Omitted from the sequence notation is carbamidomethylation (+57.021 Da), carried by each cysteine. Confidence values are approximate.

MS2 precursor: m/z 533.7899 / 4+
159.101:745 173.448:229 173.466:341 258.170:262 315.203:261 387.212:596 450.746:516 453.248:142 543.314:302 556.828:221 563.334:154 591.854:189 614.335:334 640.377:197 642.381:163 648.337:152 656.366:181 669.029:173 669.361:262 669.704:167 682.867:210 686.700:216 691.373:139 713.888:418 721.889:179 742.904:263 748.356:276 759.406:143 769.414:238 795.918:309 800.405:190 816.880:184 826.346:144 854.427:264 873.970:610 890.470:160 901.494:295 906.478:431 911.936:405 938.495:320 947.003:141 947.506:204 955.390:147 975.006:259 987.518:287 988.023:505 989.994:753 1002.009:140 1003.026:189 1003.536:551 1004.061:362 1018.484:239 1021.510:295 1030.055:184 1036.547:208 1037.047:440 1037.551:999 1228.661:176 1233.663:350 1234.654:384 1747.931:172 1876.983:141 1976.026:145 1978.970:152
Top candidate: [-17.0265]-QILEREHDLVLPM[+15.9949]REVR, probability 99%
Modified residues: cyclisation to pyroglutamate on the N-terminus and oxidation on M13 | Elemental formula: C92H154N28O28S | Calculated monoisotopic mass: 2131.1208 Da | Matched intensity: 40% | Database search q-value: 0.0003 | Measured neutral mass: 2131.130 Da | Residues the ladder does not order: I2-R5, L9-V10, L11-M13
Fragment annotation: 159.101 [z(1) +R] | 258.170 [z(2) +V] | 387.212 [z(3) +E] | 543.314 [z(4) +R] | 450.746 [z(7)^2 +LPM[+15.9949]] | 556.828 [z(9)^2 +LV] | 614.335 [z(10)^2 +D] | 682.867 [z(11)^2 +H] | 1003.026 [z(16)^2] | 669.029 [z(16)^3] | 640.377 [c(5)] | 769.414 [c(6) +E] | 906.478 [c(7) +H] | 1021.510 [c(8) +D] | 1233.663 [c(10) +LV] | 795.918 [c(13)^2 +LPM[+15.9949]] | 873.970 [c(14)^2 +R] | 938.495 [c(15)^2 +E] | 988.023 [c(16)^2 +V] | 901.494 [z(7)+H] | 669.361 [z(16)^3+i]

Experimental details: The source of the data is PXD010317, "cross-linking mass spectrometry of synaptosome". Species sampled: Mus musculus. The sample: run type: fraction series; strain: C57BL/6; material: cerebellum; extract: synaptosome fraction; treatment: DSSO cross-linking; fraction: SCX fraction 19. Cleaved with trypsin. Run on LTQ Orbitrap Elite, fragmented with ETD.